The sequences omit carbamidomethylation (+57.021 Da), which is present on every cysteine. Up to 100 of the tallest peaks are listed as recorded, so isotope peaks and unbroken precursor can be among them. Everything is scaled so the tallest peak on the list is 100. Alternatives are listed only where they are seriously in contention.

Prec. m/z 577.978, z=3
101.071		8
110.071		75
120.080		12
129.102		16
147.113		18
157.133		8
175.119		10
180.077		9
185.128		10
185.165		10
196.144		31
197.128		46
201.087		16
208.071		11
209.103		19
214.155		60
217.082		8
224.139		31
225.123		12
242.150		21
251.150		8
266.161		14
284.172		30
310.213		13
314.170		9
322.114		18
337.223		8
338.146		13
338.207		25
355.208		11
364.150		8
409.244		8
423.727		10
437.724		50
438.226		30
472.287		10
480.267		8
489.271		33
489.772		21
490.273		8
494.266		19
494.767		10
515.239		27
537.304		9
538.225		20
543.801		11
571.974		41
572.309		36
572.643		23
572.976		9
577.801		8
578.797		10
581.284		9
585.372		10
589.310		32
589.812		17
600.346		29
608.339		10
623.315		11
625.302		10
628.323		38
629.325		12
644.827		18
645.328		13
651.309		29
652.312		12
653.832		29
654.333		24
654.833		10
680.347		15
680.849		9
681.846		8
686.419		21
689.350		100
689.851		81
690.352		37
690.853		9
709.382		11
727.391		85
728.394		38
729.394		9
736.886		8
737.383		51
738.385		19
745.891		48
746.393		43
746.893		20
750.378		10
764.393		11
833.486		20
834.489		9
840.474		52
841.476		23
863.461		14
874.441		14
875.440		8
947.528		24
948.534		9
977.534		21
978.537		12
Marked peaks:
147.113 y1
284.172 y2
355.208 y3
515.239 y4
628.323 y5
727.391 y6
840.474 y7
977.534 y8
489.271 y8^2
589.310 y10^2
653.832 y11^2
745.891 y13^2
242.150 b2
129.102 y1-18
266.161 y2-18
644.827 y11-18^2
736.886 y13-18^2
224.139 b2-18
225.123 b2-17
337.223 b3-18
338.207 b3-17
409.244 b4-17
537.304 b5-18
608.339 b6-18
737.383 b7-18
874.441 b8-18
437.724 b8-18^2
494.266 b9-18^2
543.801 b10-18^2
600.346 b11-18^2
101.071 a1
214.155 a2
571.974 precursor-18^3
157.133 int(IA-28)
185.128 int(IA)
201.087 int(AE)
209.103 int(AH)
251.150 int(HI)
314.170 int(IAE)
338.146 int(AEH)
110.071 H immonium
438.226 b8-18^2 M+1
489.772 y8^2 M+1
490.273 y8^2 M+2
494.767 b9-18^2 M+1
572.309 precursor-18^3 M+1
572.643 precursor-18^3 M+2
572.976 precursor-18^3 M+3
589.812 y10^2 M+1
629.325 y5 M+1
645.328 y11-18^2 M+1
654.333 y11^2 M+1
654.833 y11^2 M+2
728.394 y6 M+1
729.394 y6 M+2
738.385 b7-18 M+1
746.393 y13^2 M+1
746.893 y13^2 M+2
841.476 y7 M+1
875.440 b8-18 M+1
978.537 y8 M+1
Possible identities:
- QLIAEAEHIVICAHK (prob. 99%)
Calculated mass: 1730.9138 Da; Intensity explained: 67%; Cleavages seen: 11 of 14; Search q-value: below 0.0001; Residues whose order the peaks leave open: Q1-L2, I3-A4, A6-E7

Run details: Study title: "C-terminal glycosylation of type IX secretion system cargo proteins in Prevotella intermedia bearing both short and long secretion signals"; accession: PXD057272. Sample from Prevotella intermedia ATCC 25611 = DSM 20706. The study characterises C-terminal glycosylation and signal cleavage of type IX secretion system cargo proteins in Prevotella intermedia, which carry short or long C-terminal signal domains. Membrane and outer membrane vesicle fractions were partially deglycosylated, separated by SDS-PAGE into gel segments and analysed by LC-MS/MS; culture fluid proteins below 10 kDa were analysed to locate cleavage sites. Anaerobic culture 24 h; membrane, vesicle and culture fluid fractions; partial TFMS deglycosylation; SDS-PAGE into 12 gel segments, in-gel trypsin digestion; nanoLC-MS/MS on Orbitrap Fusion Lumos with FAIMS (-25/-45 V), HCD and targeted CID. The sample: strain: ATCC 25611; medium: brain-heart infusion and tryptic soy broth with hemin, vitamin K and cysteine; time: 24 h growth. Protein cleavage by trypsin. The instrument in this experiment was Orbitrap Fusion Lumos.